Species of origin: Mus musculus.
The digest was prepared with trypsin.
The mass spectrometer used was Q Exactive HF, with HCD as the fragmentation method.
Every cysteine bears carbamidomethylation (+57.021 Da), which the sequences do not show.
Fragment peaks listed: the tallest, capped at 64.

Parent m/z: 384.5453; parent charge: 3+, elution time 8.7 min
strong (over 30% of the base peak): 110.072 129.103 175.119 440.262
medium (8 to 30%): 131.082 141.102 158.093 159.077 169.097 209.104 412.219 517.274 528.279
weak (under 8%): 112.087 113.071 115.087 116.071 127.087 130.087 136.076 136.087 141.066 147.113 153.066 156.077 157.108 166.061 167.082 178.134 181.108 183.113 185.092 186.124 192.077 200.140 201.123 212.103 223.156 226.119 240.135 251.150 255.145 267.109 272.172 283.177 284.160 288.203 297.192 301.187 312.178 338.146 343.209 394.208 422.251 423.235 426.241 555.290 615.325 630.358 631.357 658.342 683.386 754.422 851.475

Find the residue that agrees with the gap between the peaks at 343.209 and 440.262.
The observed gap, 97.053, agrees with the residue mass of proline (P), 97.053.

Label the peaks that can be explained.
{"175.119": "y1", "343.209": "y3", "440.262": "y4", "555.290": "y5", "683.386": "y6", "754.422": "y7", "851.475": "y8", "426.241": "y8++", "159.077": "b2", "157.108": "y1-H2O", "158.093": "y1-NH3", "422.251": "y4-H2O", "423.235": "y4-NH3", "141.066": "b2-H2O", "212.103": "b3-H2O", "131.082": "a2", "141.102": "internal AP-CO", "169.097": "internal AP", "200.140": "internal AK", "240.135": "internal AAP", "297.192": "internal PAK", "412.219": "internal PAKD", "112.087": "Imm-R-NH3"}

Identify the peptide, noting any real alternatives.
#1 ASAAPAKDPPAR [0.98]